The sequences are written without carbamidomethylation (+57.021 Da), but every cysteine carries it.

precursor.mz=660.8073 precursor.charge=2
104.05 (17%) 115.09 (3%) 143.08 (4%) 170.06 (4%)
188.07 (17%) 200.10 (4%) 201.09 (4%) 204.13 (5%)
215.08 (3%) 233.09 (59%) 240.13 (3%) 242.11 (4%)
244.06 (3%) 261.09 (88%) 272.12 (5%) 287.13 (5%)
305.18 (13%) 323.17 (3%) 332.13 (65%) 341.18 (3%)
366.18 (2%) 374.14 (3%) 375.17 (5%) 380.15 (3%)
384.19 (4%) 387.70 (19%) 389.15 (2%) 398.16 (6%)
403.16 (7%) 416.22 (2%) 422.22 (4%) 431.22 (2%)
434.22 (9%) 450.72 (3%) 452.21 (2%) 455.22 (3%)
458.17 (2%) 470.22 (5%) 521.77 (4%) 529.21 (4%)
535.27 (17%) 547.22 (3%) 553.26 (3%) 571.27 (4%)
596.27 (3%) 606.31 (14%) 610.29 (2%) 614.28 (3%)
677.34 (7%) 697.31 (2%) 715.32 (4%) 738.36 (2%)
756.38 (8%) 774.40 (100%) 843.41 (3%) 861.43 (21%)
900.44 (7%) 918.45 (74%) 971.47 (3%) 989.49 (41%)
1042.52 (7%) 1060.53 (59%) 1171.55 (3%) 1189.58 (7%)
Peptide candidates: {"MEAAGSPAATETGK": "confident, 99%"}
Modified residues: none
Chemical formula: C53H89N15O22S
Calculated mass: 1319.6027 Da
Intensity explained: 89%
Cleavages seen: 11 of 13
Precursor neutral mass: 1319.600 Da
Stretches of unproven order: M1-E2, G13-K14
Peaks accounted for:
M immonium	104.05
internal-AA-CO	115.09
internal-AA	143.08
internal-AAG	200.10
internal-EA	201.09
y(2)	204.13
a(2)	233.09
internal-PAA	240.13
internal-GSP	242.11
b(2)	261.09
internal-EAA	272.12
internal-AAGS	287.13
y(3)	305.18
b(3)	332.13
internal-PAAT	341.18
a(4)	375.17
y(8)^2+	387.70
b(4)	403.16
y(4)-H2O	416.22
y(9)-H2O^2+	422.22
y(9)^2+	431.22
y(4)	434.22
y(10)-H2O^2+	450.72
internal-PAATE	470.22
y(12)-H2O^2+	521.77
b(6)-H2O	529.21
y(5)	535.27
b(6)	547.22
internal-PAATET	571.27
y(6)	606.31
y(7)	677.34
y(8)-H2O	756.38
y(8)	774.40
y(9)	861.43
y(10)-H2O	900.44
y(10)	918.45
y(11)-H2O	971.47
y(11)	989.49
y(12)-H2O	1042.52
y(12)	1060.53
y(13)-H2O	1171.55

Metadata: Conditions of this sample: run type: standard. The method of fragmentation was HCD. The sample consists of synthetic peptides.